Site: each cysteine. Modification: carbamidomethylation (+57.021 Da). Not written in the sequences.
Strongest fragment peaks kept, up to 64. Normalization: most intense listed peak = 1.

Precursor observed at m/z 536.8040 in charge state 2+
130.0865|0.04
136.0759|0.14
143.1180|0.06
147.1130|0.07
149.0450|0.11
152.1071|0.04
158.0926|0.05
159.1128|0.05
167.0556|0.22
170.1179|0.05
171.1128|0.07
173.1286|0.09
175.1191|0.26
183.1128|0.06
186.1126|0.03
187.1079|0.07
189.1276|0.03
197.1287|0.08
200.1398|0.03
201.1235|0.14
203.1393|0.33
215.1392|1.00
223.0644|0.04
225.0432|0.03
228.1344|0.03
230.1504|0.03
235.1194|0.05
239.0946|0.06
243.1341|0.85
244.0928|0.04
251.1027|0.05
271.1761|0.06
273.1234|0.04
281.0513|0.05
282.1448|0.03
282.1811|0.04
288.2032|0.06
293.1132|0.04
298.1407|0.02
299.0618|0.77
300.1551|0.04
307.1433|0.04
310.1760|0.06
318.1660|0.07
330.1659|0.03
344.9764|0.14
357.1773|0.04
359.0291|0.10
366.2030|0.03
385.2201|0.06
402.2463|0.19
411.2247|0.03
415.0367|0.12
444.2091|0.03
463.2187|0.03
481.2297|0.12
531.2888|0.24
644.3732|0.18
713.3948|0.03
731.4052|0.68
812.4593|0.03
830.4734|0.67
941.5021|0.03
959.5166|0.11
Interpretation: LEVSIENLR [near certain]
Modified residues: none; Molecular formula: C46H81N13O16; Theoretical neutral mass: 1071.5924 Da; Share of listed intensity explained: 61%; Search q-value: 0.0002; Protein match: IQ motif containing GTPase activating protein 2 (IQGAP2, F6V6L8); Observed mass: 1071.593 Da; Stretches of unproven order: none
Marked peaks: 158.0926 y1-NH3 | 159.1128 int. VS-CO | 173.1286 int. SI-CO | 175.1191 y1 | 183.1128 int. SI-H2O | 187.1079 int. VS | 200.1398 int. NL-CO | 201.1235 int. SI | 215.1392 a2 | 228.1344 int. NL | 243.1341 b2 | 244.0928 int. EN | 271.1761 y2-NH3 | 288.2032 y2 | 330.1659 int. SIE | 357.1773 int. IEN | 366.2030 y6^2 | 385.2201 y3-NH3 | 402.2463 y3 | 411.2247 b4-H2O | 444.2091 int. SIEN | 531.2888 y4 | 644.3732 y5 | 713.3948 y6-H2O | 731.4052 y6 | 812.4593 y7-H2O | 830.4734 y7 | 941.5021 y8-H2O | 959.5166 y8

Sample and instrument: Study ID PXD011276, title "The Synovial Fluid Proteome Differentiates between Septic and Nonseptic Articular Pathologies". Organism(s): Equus caballus. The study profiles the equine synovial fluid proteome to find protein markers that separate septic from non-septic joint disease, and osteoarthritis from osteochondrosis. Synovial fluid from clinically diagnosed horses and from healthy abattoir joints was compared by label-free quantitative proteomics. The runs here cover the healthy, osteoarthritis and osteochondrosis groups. Proteins were subjected to digestion with trypsin. Spectrometer: Q Exactive.